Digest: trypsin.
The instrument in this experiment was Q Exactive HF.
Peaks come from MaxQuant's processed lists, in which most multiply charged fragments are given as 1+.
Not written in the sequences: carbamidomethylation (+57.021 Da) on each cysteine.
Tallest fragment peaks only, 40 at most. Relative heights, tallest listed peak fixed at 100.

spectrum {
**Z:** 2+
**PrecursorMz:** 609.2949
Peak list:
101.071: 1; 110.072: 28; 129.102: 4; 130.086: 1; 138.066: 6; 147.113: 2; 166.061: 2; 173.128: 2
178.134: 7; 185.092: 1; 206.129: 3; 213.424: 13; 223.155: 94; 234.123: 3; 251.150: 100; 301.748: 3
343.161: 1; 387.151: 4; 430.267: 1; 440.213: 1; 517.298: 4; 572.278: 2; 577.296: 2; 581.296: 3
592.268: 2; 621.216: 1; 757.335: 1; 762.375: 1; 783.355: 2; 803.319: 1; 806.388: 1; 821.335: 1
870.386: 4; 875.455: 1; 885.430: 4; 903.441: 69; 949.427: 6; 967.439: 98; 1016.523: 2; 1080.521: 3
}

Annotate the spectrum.
147.113	y1
581.296	y5
783.355	y7
870.386	y8
967.439	y9
1080.521	y10
251.150	b2
129.102	y1-H2O
130.086	y1-NH3
430.267	y4-CH4SO
517.298	y5-CH4SO
806.388	y8-CH4SO
903.441	y9-CH4SO
949.427	y9-H2O
1016.523	y10-CH4SO
223.155	a2
577.296	p-CH4SO^2+
185.092	PS internal
387.151	PSSD internal
621.216	PSSDSM[Oxidation] internal
110.072	imm(H)

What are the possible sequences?
HLPSSDSM[Oxidation]SLK (99%)

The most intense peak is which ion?
For m/z 251.150, the assignment is b2: the first 2 residues (HL), charge 1+.